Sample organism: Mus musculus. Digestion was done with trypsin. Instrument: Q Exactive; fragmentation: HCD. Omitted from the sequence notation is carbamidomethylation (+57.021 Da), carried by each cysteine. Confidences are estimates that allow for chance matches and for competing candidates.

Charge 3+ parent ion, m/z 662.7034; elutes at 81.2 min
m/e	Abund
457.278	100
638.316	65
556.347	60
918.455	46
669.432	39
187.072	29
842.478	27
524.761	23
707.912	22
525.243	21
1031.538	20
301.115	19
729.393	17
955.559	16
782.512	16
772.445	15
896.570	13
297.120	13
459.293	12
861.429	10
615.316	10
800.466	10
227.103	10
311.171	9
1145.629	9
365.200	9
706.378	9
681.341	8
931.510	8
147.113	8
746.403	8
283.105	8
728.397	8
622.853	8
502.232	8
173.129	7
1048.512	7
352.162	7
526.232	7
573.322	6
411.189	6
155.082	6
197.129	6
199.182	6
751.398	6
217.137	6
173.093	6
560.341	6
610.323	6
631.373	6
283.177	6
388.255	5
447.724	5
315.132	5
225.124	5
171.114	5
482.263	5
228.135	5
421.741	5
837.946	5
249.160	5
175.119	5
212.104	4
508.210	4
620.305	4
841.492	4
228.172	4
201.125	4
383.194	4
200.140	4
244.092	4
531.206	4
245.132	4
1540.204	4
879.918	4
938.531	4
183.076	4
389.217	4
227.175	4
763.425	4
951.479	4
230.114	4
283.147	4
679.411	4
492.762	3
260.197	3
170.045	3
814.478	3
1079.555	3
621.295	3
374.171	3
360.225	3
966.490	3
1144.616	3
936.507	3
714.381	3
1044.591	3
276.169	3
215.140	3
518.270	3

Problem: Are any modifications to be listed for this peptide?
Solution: Nope.

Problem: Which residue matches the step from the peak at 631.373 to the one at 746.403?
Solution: Gap 115.030: aspartate (D), residue mass 115.027.

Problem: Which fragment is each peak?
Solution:
y1+ +K	147.113
y2+ +L	260.197
y3+ +Q	388.255
y4+ +A	459.293
y5+ +T	560.341
y6+ +A	631.373
y7+ +D	746.403
y8+ +D	861.429
y9+ +G	918.455
y10+ +I	1031.538
y11+ +L	1144.616
b2+ +KV	228.172
b6+	729.393
b6++	365.200
b7+ +L	842.478
b7++	421.741
b8+ +L	955.559
y7-H2O+	728.397
b8-NH3+	938.531
a7+	814.478
int(PEF)	374.171
int(FQL)	389.217
int(PEFQ)	502.232
int(PEFQL)	615.316

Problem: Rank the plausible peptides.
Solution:
- KVPEFQLLIGDDATAQLK (prob. 99%)
Likely interfering peptide: EANMEGIVTIMGLKPETR/3 at m/z 663.67, with y1+ 175.119, y2+ 276.169, b3+ 315.132, y7+ 800.466, y9+ 1044.591, y10+ 1145.629